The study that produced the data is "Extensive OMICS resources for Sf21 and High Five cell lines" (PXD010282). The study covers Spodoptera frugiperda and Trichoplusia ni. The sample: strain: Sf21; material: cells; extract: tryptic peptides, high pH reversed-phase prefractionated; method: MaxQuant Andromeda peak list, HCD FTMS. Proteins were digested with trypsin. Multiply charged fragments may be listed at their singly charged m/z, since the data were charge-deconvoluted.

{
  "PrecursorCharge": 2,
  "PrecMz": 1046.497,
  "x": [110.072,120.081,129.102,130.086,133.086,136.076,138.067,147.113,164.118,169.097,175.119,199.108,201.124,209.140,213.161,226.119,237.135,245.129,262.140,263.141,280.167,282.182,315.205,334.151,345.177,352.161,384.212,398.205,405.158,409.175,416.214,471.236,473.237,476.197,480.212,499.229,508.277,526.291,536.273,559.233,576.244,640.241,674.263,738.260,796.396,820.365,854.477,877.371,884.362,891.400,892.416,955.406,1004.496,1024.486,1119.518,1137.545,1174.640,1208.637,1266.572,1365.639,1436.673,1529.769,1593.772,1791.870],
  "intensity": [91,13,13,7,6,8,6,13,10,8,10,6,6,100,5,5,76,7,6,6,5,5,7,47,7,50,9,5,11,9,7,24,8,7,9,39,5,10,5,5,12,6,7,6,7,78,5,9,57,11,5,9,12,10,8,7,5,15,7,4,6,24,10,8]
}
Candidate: HVDFPTVLDLAPFC[Carbamidomethyl]AM[Oxidation]DK
Conf.: confident
Alternatives: none
Modified residues: carbamidomethylation on C14 and oxidation on M16
Theoretical neutral mass: 2090.9805 Da
Backbone bonds with an ion: 11 of 17
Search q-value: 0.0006
Measured neutral mass: 2090.979 Da
Identified fragments: 110.072 (imm H), 120.081 (imm F), 129.102 (y1-H2O+), 130.086 (y1-NH3+), 147.113 (y1+), 169.097 (AP internal), 199.108 (PT internal), 201.124 (TV internal), 209.140 (a2+), 213.161 (VL internal), 237.135 (b2+), 245.129 (FP internal), 262.140 (y2+), 282.182 (LAP internal), 334.151 (b3-H2O+), 345.177 (y3-CH4SO+), 352.161 (b3+), 405.158 (PFC[Carbamidomethyl] internal), 409.175 (y3+), 416.214 (y4-CH4SO+), 471.236 (a4+), 476.197 (APFC[Carbamidomethyl] internal), 480.212 (y4+), 499.229 (b4+), 576.244 (y5-CH4SO+), 640.241 (y5+), 738.260 (PFC[Carbamidomethyl]AM[Oxidation]D internal), 796.396 (b7+), 820.365 (y7-CH4SO+), 884.362 (y7+), 891.400 (y8-CH4SO+), 955.406 (y8+), 1119.518 (y10-CH4SO+), 1208.637 (b11+), 1529.769 (y14-CH4SO+), 1593.772 (y14+), 1791.870 (y16-CH4SO+)